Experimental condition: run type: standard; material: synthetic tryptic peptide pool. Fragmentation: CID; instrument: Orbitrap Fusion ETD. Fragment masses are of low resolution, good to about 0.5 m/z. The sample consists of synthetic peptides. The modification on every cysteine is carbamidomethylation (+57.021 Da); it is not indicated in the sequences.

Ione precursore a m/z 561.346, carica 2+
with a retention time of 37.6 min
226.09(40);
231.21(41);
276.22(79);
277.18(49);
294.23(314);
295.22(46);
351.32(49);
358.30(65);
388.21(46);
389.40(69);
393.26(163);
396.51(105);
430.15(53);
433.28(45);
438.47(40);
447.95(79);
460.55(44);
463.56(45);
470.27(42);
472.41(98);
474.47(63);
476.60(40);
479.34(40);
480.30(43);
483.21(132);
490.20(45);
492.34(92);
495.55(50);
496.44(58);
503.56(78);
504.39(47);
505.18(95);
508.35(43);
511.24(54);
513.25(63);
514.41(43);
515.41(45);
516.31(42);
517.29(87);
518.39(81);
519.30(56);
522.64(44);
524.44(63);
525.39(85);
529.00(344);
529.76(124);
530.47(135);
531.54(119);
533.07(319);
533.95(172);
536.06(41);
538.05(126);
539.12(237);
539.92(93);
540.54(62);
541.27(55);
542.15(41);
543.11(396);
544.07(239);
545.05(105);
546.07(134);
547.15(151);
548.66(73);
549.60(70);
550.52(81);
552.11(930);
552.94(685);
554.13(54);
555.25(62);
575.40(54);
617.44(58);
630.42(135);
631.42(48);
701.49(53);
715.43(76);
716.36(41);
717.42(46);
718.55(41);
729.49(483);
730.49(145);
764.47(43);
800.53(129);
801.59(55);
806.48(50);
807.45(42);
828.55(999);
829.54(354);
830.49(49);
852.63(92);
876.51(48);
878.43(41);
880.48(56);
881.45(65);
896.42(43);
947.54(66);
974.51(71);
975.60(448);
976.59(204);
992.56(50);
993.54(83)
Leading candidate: IRNFVVVFK
Reliability: confident, 99%
Molecular formula: C55H88N14O11
Theoretical neutral mass: 1120.6757 Da
Bond coverage: 5 of 8
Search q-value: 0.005
Measured neutral mass: 1120.677 Da
Order taken from the database: I1-R2, N3-V5
Peak labels:
828.55 → b7+
552.11 → precursor-H2O++
729.49 → b6+
975.60 → b8+
829.54 → b7+ 13C
294.23 → y2+
976.59 → b8+ 13C
393.26 → y3+
730.49 → b6+ 13C
630.42 → b5+
800.53 → a7+
852.63 → y7+
492.34 → y4+
276.22 → y2-H2O+
513.25 → b4-H2O+
631.42 → b5+ 13C